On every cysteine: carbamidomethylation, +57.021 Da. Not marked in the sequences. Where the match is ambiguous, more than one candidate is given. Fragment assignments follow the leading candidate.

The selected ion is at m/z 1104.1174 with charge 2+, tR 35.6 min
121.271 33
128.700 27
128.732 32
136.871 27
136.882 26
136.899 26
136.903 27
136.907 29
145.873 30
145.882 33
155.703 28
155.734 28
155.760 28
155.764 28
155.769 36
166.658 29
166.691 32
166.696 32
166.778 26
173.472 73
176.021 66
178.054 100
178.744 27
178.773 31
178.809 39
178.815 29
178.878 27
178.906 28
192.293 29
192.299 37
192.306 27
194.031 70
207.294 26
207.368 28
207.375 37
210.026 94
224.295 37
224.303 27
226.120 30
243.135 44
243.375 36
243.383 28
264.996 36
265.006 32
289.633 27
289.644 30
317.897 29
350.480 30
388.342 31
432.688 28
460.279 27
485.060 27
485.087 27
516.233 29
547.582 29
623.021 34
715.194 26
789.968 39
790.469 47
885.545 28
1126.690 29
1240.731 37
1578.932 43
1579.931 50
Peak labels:
460.279 y4
885.545 y9
1126.690 y12 +GAL
1240.731 y13 +N
1578.932 y16 +PQI
789.968 y16^2+
243.135 b2 +IE
790.469 y16^2+ iso1
1579.931 y16 iso1
What it could be:
* IEISGEPQINGALGAALIALEK (90%)
Mods: none
Formula: C98H167N25O32
Calculated mass: 2206.2209 Da
Precursor error: -0.3 ppm
Intensity explained: 15%
Bond coverage: 6 of 21
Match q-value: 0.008
From protein: Benzoyl-CoA reductase subunit BadG (KsCSTR_15220, Q1Q1I6)
Protein positions: 235-256
Species: Kuenenia stuttgartiensis

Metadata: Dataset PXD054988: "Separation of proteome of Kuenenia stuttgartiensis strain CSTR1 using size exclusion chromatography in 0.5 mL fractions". The sample derives from Candidatus Kuenenia stuttgartensis. Recorded for this sample: run type: fraction series; strain: CSTR1; material: cell extract; extract: size exclusion fraction F3 (0.5 mL); fraction: F3. The digest was prepared with trypsin. Fragment spectra were generated by HCD and measured on Orbitrap Fusion.